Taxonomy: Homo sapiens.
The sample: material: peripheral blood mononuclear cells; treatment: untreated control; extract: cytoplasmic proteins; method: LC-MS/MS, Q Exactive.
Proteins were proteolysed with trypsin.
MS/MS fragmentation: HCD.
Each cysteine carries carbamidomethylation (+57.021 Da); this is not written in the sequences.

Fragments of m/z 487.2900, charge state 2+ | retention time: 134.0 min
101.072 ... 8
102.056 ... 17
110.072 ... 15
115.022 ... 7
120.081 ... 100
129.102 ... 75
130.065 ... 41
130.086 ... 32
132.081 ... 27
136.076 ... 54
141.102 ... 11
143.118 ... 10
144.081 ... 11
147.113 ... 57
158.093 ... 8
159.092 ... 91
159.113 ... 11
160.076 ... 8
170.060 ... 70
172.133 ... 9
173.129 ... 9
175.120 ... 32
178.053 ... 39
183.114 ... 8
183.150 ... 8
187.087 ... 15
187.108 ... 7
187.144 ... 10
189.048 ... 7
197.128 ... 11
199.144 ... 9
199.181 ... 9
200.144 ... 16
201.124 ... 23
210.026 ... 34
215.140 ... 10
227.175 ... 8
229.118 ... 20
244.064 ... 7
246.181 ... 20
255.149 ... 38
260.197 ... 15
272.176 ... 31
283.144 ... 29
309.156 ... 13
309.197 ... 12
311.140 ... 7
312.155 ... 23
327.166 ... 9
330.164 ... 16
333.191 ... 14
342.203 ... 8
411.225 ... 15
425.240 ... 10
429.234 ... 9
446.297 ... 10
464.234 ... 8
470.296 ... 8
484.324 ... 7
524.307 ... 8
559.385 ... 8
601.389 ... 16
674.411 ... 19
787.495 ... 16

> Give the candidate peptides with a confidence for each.
WLDLTVVK
Probability: 99%

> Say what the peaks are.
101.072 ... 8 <unknown>
102.056 ... 17 <unknown>
110.072 ... 15 <unknown>
115.022 ... 7 <unknown>
120.081 ... 100 <unknown>
129.102 ... 75 <y1-H2O>
130.065 ... 41 <unknown>
130.086 ... 32 <y1-NH3>
132.081 ... 27 <unknown>
136.076 ... 54 <unknown>
141.102 ... 11 <unknown>
143.118 ... 10 <unknown>
144.081 ... 11 <unknown>
147.113 ... 57 <y1>
158.093 ... 8 <unknown>
159.092 ... 91 <W immonium>
159.113 ... 11 <unknown>
160.076 ... 8 <unknown>
170.060 ... 70 <unknown>
172.133 ... 9 <unknown>
173.129 ... 9 <unknown>
175.120 ... 32 <unknown>
178.053 ... 39 <unknown>
183.114 ... 8 <unknown>
183.150 ... 8 <unknown>
187.087 ... 15 <unknown>
187.108 ... 7 <unknown>
187.144 ... 10 <unknown>
189.048 ... 7 <unknown>
197.128 ... 11 <unknown>
199.144 ... 9 <unknown>
199.181 ... 9 <unknown>
200.144 ... 16 <unknown>
201.124 ... 23 <unknown>
210.026 ... 34 <unknown>
215.140 ... 10 <y4-NH3 2+>
227.175 ... 8 <unknown>
229.118 ... 20 <unknown>
244.064 ... 7 <unknown>
246.181 ... 20 <y2>
255.149 ... 38 <unknown>
260.197 ... 15 <unknown>
272.176 ... 31 <a2>
283.144 ... 29 <unknown>
309.156 ... 13 <unknown>
309.197 ... 12 <unknown>
311.140 ... 7 <unknown>
312.155 ... 23 <internal DLT-H2O>
327.166 ... 9 <unknown>
330.164 ... 16 <internal DLT>
333.191 ... 14 <unknown>
342.203 ... 8 <internal LDL>
411.225 ... 15 <unknown>
425.240 ... 10 <unknown>
429.234 ... 9 <internal DLTV>
446.297 ... 10 <y4>
464.234 ... 8 <unknown>
470.296 ... 8 <unknown>
484.324 ... 7 <unknown>
524.307 ... 8 <unknown>
559.385 ... 8 <y5>
601.389 ... 16 <unknown>
674.411 ... 19 <y6>
787.495 ... 16 <y7>

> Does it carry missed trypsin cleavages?
It has none.

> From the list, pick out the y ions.
y1, y2, y4, y5, y6 and y7.